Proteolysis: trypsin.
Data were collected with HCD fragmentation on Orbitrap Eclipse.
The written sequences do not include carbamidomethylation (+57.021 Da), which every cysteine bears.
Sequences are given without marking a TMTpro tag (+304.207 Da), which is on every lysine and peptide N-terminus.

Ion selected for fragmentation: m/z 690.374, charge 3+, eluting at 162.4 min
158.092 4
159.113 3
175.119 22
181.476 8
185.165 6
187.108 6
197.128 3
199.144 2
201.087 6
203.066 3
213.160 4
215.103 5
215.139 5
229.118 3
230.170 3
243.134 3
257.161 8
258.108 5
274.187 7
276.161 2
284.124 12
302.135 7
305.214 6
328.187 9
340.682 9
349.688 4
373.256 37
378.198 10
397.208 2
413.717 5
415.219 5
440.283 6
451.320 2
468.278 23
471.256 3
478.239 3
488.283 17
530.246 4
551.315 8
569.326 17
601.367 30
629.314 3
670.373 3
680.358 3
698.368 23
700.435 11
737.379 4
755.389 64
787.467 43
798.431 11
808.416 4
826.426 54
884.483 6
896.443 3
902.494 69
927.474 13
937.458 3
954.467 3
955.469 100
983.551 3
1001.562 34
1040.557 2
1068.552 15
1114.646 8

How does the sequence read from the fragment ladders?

Since the precursor at m/z 690.374 has charge 3+, its neutral mass is 2068.100 Da.

y series | from C-terminus | start H2O + H+ (19.018):
y1 175.119: +156.101 = R
y2 274.187: +99.068 = V
y3 373.256: +99.069 = V
y4 488.283: +115.027 = D
y5 601.367: +113.084 = L/I
y6 700.435: +99.068 = V
y7 787.467: +87.032 = S
y8 902.494: +115.027 = D
y9 1001.562: +99.068 = V
y10 1114.646: +113.084 = L/I
Step from the final y ion to the whole peptide (MH+): 954.46 = an unread stretch

We read the b series from the N-terminus, starting from a proton (1.007):
b1 468.278: +467.271 = Y with the terminal +304.21
b2 569.326: +101.048 = T
b3 698.368: +129.042 = E
b4 755.389: +57.021 = G
b5 826.426: +71.037 = A
b6 955.469: +129.043 = E
b7 1068.552: +113.083 = L/I

So the match is YTEGAELVDSVLDVVR, and its mass works out to 2068.101 Da. The masses do not tell L from I, so that choice is not read from the ladders.

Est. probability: 0.99
Fragment matches: 158.092: y1-NH3, 159.113: internal SV-CO, 175.119: y1, 185.165: internal LV-CO, 187.108: internal SV, 199.144: internal VV, 201.087: internal AE, 203.066: internal DS, 213.160: internal LV, 215.103: internal VD, 215.139: internal EL-CO, 229.118: internal LD, 243.134: internal EL, 257.161: y2-NH3, 258.108: internal EGA, 274.187: y2, 284.124: internal VDS-H2O, 302.135: internal VDS, 305.214: cleaved tag, 328.187: internal LVD, 373.256: y3, 415.219: internal LVDS, 440.283: a1, 468.278: b1, 471.256: y4-NH3, 488.283: y4, 551.315: b2-H2O, 569.326: b2, 601.367: y5, 670.373: a3, 680.358: b3-H2O, 698.368: b3, 700.435: y6, 737.379: b4-H2O, 755.389: b4, 787.467: y7, 798.431: a5, 808.416: b5-H2O, 826.426: b5, 884.483: y8-H2O, 902.494: y8, 927.474: a6, 937.458: b6-H2O, 955.469: b6, 983.551: y9-H2O, 1001.562: y9, 1040.557: a7, 1068.552: b7, 1114.646: y10